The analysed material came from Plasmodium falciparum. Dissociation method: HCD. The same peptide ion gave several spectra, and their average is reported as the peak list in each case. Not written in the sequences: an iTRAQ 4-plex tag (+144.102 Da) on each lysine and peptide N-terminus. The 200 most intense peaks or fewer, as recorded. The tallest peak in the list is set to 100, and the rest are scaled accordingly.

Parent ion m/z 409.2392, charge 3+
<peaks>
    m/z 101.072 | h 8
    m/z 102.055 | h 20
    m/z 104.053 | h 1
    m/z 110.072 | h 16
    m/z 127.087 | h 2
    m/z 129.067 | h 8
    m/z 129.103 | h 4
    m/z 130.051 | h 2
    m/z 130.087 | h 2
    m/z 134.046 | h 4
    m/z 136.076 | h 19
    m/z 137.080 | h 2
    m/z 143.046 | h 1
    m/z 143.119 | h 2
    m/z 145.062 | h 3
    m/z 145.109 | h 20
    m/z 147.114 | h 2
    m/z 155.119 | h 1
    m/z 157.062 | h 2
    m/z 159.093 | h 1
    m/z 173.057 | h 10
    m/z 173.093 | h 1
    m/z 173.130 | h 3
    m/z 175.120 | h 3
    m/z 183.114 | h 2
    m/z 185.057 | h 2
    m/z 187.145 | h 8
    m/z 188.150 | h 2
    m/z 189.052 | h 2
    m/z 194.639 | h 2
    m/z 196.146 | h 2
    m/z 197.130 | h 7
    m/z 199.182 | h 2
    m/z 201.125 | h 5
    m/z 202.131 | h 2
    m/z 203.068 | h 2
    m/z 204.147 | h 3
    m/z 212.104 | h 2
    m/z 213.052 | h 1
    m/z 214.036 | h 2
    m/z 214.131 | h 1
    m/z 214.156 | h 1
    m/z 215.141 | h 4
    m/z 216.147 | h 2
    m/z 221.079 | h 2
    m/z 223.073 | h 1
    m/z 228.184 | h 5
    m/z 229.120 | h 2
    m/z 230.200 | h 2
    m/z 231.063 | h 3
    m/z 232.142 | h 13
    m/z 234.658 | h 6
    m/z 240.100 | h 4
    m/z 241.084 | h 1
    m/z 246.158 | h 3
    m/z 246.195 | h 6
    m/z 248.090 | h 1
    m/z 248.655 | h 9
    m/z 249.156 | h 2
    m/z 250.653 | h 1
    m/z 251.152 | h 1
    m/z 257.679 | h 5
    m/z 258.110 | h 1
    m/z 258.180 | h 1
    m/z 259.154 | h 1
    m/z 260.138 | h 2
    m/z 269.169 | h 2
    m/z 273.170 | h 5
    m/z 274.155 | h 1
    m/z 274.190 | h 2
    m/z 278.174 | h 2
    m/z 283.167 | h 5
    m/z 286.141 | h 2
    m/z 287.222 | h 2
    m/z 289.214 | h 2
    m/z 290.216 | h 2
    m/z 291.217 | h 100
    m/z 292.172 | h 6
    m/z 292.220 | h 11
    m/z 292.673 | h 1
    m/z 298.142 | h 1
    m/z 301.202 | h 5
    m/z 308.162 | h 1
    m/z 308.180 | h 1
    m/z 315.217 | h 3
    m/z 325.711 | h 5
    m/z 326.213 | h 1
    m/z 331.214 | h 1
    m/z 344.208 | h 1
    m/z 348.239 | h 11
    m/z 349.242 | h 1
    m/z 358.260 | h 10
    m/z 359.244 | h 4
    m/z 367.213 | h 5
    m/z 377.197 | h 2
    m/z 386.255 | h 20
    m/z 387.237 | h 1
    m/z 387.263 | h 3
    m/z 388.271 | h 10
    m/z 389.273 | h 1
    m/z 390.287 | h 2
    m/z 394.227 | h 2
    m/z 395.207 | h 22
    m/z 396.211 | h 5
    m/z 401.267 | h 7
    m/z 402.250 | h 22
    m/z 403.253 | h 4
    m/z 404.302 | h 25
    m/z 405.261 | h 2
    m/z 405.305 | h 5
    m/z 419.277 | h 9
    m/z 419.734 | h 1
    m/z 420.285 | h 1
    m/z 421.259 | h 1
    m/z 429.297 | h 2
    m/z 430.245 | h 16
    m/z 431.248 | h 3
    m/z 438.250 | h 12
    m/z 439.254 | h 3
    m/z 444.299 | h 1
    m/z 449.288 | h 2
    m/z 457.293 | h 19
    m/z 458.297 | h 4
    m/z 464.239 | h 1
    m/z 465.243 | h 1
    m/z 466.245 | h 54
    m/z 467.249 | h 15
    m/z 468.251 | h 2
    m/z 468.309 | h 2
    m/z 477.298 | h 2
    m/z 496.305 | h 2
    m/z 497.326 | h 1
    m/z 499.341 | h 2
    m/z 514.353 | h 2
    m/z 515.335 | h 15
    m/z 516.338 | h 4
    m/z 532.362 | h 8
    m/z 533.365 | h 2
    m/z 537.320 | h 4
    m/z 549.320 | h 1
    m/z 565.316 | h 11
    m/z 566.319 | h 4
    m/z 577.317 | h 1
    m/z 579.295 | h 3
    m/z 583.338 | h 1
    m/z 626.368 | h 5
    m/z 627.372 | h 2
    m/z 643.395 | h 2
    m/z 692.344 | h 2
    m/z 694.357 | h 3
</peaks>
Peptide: SYAVEQLK
Confidence: 99%
Alternative assignments: none found
Modified residues: only the fixed ones
Calculated mass: 1224.6958 Da
Intensity explained: 51%
Cleavages seen: 7 of 7
Order taken from the database: none
What each peak is: 101.072 is imm Q; 102.055 is imm E; 136.076 is imm Y; 137.080 is imm Y+i; 145.109 is intact tag; 201.125 is internal-VE-CO; 204.147 is a1; 229.120 is internal-VE; 232.142 is b1; 240.100 is internal-EQ-H2O; 258.110 is internal-EQ; 274.190 is y1-NH3; 291.217 is y1; 292.220 is y1+i; 367.213 is a2; 377.197 is b2-H2O; 395.207 is b2; 396.211 is b2+i; 404.302 is y2; 405.305 is y2+i; 438.250 is a3; 439.254 is a3+i; 466.245 is b3; 467.249 is b3+i; 468.251 is b3+2i; 514.353 is y3-H2O; 515.335 is y3-NH3; 516.338 is y3-NH3+i; 532.362 is y3; 533.365 is y3+i; 537.320 is a4; 565.316 is b4; 566.319 is b4+i; 643.395 is y4-H2O; 694.357 is b5